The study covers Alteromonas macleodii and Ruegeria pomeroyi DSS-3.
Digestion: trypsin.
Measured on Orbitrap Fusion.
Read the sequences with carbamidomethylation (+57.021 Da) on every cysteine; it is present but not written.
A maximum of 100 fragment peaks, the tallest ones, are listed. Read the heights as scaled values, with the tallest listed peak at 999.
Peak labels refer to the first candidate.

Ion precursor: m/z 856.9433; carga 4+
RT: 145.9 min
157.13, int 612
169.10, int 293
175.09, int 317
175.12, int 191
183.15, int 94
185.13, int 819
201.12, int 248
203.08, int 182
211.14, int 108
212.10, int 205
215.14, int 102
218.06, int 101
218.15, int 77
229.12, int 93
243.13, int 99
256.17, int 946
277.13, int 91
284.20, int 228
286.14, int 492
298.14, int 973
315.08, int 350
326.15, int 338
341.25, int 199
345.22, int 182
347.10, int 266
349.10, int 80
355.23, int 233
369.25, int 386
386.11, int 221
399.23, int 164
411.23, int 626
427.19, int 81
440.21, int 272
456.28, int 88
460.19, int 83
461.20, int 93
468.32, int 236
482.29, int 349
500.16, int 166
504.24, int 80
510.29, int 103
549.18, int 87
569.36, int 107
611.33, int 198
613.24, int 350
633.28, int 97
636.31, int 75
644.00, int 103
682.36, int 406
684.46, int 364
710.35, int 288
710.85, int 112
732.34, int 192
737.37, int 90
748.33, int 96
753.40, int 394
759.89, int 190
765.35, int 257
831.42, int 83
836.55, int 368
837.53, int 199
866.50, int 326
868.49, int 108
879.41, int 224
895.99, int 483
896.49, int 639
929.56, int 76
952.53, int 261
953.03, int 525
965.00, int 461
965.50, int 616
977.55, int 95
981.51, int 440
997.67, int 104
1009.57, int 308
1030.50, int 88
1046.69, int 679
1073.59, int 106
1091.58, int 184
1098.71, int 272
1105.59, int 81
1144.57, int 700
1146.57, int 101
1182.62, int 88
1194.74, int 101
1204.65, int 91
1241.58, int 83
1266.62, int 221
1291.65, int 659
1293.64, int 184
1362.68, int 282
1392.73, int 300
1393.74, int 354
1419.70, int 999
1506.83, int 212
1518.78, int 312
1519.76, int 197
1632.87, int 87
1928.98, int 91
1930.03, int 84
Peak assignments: 175.12 y1+ +R, 345.22 y3+ +GL, 482.29 y4+ +H, 611.33 y5+ +E, 682.36 y6+ +A, 753.40 y7+ +A, 981.51 y9+ +DL, 1144.57 y10+ +Y, 1291.65 y11+ +F, 1362.68 y12+ +A, 1419.70 y13+ +G, 710.35 y13++, 1518.78 y14+ +V, 759.89 y14++, 1928.98 y18+, 965.00 y18++, 185.13 b2+ +AI, 256.17 b3+ +A, 369.25 b4+ +L, 468.32 b5+ +V, 569.36 b6+ +T, 1105.59 b12+, 1204.65 b13+ +V, 1519.76 y29-H2O++, 157.13 a2+, 341.25 a4+, 212.10 internal-PGG, 284.20 internal-ALV, 286.14 internal-GVE, 298.14 internal-PAE, 326.15 internal-PNN, 399.23 internal-ELVG, 411.23 internal-PAEL, 427.19 internal-TPNN, 440.21 internal-PGGVE, 510.29 internal-PAELV, 965.50 y18++ isotope
Leading candidate: AIALVTPNNPGGVEYPAELVGAFYDLAAEHGLR
Assignment confidence: 99%
Modifications: none
Molecular formula: C156H238N40O47
Precursor error: -0.6 ppm
Explained intensity: 53%
Bonds covered: 20 of 32
Measured neutral mass: 3423.744 Da
Residues whose order the peaks leave open: A1-I2, P7-G12, E14-Y15, P16-L19, D25-L26, G31-L32